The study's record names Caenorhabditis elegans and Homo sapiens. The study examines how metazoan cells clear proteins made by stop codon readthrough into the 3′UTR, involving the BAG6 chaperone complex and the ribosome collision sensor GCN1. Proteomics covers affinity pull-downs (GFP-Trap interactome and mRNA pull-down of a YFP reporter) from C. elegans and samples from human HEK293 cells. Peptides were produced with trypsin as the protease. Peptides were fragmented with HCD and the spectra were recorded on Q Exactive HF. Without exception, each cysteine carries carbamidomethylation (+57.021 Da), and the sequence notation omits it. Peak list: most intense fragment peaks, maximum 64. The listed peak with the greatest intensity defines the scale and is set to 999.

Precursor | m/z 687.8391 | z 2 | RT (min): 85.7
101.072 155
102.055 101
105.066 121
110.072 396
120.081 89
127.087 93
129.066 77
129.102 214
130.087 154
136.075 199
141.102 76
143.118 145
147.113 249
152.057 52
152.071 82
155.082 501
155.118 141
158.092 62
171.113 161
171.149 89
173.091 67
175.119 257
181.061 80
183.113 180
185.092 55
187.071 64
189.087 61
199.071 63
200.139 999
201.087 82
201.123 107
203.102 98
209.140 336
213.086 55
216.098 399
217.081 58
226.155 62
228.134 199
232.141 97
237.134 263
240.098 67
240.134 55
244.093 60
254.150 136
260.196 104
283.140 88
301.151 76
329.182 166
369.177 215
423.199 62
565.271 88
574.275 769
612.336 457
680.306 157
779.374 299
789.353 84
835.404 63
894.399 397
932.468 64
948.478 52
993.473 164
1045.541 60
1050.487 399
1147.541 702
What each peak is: 102.055: imm. E, 158.092: y1-NH3, 175.119: y1, 200.139: a2, 228.134: b2, 254.150: internal PGV, 369.177: internal PGVD, 565.271: y10-H2O++, 574.275: y10++, 680.306: y5, 779.374: y6, 894.399: y7, 993.473: y8, 1050.487: y9, 1147.541: y10
Potential peptides: {"NIPGVDVM[Dioxidation]NVER": "85%"}
PTMs: dioxidation on M8
Formula: C56H95N17O21S
Theoretical neutral mass: 1373.6609 Da
Error: +2.0 ppm
Matched intensity: 43%
Protein: Large ribosomal subunit protein uL4 (rpl-4, O02056)
Position in protein: 222-233
Precursor neutral mass: 1373.664 Da